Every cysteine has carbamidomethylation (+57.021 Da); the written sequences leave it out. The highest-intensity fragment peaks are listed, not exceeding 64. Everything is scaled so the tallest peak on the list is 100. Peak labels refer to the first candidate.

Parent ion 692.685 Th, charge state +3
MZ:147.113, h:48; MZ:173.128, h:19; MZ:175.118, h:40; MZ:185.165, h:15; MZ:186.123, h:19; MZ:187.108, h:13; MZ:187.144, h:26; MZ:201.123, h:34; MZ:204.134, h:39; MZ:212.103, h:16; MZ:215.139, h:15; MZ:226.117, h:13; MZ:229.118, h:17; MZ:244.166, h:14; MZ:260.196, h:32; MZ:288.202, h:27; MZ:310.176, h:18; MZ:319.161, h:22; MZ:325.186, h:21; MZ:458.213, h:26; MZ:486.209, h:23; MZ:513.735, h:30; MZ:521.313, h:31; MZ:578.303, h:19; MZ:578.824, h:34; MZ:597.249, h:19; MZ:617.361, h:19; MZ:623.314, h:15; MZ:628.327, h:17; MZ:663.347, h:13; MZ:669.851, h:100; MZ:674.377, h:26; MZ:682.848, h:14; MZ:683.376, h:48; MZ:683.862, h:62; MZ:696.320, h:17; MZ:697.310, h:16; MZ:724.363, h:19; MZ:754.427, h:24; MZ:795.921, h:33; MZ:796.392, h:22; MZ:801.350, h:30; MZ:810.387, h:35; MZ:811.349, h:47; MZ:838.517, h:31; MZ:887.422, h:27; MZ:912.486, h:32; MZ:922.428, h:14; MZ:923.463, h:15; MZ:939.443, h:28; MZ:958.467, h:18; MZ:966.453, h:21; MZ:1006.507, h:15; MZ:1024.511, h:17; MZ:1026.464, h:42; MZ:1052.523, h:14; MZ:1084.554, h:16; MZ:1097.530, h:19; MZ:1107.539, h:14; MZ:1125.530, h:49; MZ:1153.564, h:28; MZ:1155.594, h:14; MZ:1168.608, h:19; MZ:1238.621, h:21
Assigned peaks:
y(1)	147.113
y(2)-H2O	186.123
y(2)-NH3	187.108
y(2)	204.134
y(3)	319.161
internal PNI	325.186
a(4)	458.213
b(4)	486.209
y(5)	597.249
y(6)	696.320
b(6)	697.310
y(14)^2+	795.921
b(7)	810.387
y(7)	811.349
b(8)	923.463
y(8)	939.443
b(9)-H2O	1006.507
b(9)	1024.511
y(9)	1052.523
y(10)	1153.564
Best hit: YGQHPNIITLKDVYDDGK
Certainty: very strong
PTMs: none; Formula: C93H142N24O30; Calculated mass: 2075.0324 Da; Residues the ladder does not order: Y1-H4, P5-N6, Y14-D15

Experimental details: The sample was prepared from Mus musculus. Experimental condition: strain: C57BL/6; material: jejunum enterocytes. Proteins were proteolysed with trypsin. Fragmentation mode: HCD.